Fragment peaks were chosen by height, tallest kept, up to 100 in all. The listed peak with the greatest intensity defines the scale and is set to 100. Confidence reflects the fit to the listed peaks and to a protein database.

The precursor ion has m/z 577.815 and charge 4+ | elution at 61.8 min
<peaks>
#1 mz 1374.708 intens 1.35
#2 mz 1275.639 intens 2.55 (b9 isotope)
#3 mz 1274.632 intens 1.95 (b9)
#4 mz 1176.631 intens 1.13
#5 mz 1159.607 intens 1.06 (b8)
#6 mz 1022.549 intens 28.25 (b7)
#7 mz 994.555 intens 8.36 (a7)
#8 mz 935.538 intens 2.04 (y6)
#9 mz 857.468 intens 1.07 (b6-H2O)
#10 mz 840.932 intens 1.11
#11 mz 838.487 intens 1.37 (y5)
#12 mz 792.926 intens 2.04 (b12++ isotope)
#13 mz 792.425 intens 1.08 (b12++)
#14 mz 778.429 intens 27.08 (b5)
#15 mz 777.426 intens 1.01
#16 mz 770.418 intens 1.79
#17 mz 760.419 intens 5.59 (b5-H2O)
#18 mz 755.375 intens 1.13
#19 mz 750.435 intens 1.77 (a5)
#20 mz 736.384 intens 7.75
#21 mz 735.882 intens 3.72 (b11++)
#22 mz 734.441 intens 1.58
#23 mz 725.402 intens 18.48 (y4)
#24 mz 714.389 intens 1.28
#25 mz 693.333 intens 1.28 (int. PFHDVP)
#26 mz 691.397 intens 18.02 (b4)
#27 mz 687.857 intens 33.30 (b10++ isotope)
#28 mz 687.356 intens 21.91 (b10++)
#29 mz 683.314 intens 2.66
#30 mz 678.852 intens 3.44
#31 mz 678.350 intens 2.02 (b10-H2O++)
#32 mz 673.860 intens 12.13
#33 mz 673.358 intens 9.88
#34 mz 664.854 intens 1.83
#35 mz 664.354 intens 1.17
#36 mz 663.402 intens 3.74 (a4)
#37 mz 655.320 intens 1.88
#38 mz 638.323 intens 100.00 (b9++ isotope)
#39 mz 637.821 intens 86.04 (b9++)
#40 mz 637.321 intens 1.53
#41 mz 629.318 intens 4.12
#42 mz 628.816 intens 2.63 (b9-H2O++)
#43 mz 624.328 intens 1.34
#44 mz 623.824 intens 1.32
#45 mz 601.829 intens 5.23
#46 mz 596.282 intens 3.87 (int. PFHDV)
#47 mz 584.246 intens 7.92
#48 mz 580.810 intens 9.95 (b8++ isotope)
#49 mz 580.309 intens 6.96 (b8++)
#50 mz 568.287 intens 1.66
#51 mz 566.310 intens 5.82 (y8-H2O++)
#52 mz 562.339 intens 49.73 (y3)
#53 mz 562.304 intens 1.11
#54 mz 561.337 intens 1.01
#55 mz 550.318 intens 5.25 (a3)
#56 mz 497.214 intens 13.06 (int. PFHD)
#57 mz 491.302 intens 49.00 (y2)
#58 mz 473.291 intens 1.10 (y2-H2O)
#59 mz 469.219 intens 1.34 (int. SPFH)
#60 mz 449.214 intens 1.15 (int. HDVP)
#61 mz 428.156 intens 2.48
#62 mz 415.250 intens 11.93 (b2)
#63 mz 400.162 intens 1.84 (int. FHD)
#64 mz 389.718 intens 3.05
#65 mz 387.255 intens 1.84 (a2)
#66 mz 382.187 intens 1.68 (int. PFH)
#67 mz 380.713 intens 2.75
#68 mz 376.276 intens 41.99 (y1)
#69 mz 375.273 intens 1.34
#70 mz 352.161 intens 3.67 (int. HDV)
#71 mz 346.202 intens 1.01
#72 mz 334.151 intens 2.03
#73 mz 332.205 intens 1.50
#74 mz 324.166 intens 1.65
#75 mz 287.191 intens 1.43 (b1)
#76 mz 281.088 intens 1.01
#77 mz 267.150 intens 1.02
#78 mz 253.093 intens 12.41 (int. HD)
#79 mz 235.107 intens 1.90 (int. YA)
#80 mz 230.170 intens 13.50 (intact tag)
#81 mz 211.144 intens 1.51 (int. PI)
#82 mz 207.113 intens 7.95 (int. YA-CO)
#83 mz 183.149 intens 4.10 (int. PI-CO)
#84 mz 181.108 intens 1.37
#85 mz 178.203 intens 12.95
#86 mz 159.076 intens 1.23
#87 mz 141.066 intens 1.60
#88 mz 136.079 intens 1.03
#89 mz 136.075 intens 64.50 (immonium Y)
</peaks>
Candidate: [TMT6plex]-GQYISPFHDVPIYADK[TMT6plex], secure
Modified residues: a TMT 6/10/11-plex tag on the N-terminus and a TMT 6/10/11-plex tag on K16
Elemental formula: C103[13C]8H164N22[15N]2O29
Calculated monoisotopic mass: 2307.2305 Da
Bonds covered: 13 of 15
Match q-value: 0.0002
Residues whose order the peaks leave open: Y3-I4, P6-F7

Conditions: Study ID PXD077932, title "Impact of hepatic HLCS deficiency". Species: Mus musculus. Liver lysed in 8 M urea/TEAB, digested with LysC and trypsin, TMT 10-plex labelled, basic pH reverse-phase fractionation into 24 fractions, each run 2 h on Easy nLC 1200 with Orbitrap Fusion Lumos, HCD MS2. The sample was digested using trypsin. Instrument: Orbitrap Fusion Lumos; fragmentation: HCD.